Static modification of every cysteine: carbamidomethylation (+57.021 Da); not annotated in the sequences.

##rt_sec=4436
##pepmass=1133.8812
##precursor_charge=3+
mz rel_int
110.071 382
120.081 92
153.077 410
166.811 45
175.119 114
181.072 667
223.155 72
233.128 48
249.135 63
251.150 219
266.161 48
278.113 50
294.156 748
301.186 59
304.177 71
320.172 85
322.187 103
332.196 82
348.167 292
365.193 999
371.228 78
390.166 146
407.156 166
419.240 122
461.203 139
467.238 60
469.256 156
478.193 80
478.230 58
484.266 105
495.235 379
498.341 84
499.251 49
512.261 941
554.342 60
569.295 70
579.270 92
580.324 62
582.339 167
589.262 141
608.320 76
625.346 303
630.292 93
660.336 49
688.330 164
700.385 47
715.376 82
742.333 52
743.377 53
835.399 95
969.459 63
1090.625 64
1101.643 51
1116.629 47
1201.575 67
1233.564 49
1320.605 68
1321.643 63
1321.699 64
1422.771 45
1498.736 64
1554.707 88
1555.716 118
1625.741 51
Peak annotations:
b3 365.193
b4 512.261
b2 294.156
b1 181.072
a1 153.077
imm H 110.071
b5 625.346
internal PYEAQV 688.330
internal PYE 390.166
internal PYEAQ 589.262
internal PYEA 461.203
y3 419.240
y12 M+1 1555.716
y1 175.119
a4 484.266
y2 322.187
imm F 120.081
y4 579.270
y12 1554.707
internal LAF 332.196
y2-H2O 304.177
y10 1320.605
y7 969.459
y5 742.333
y13 1625.741
internal YN 278.113
y9 1233.564
a2 266.161
ID: (+43.01)-HLAFLPYEAQVFSLDAPHSTYNLYCPFR (prob. 99%)
Modifications: carbamylation on the N-terminus
Calculated mass: 3398.6183 Da
Explained intensity: 66%
Bonds covered: 15 of 27
Protein: Syntaxin-binding protein 2 (STXBP2, Q15833)
Stretches of unproven order: P6-D15, P17-H18, T20-Y21, N22-L23

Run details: The biological material was derived from Homo sapiens. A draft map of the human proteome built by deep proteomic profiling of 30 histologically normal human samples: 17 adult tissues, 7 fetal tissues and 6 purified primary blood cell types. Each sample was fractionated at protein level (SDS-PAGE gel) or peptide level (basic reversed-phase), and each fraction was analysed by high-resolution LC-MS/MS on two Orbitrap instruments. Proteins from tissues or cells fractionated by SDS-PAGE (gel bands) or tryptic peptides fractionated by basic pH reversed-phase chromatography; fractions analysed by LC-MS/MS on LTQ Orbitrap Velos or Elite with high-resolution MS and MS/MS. The sample: clinical group: histologically normal; time: adult; material: monocytes; extract: basic reversed-phase peptide fractionation; method: basic reversed-phase fractionation, LTQ Orbitrap Velos; fraction: 02. Peptides were fragmented with HCD.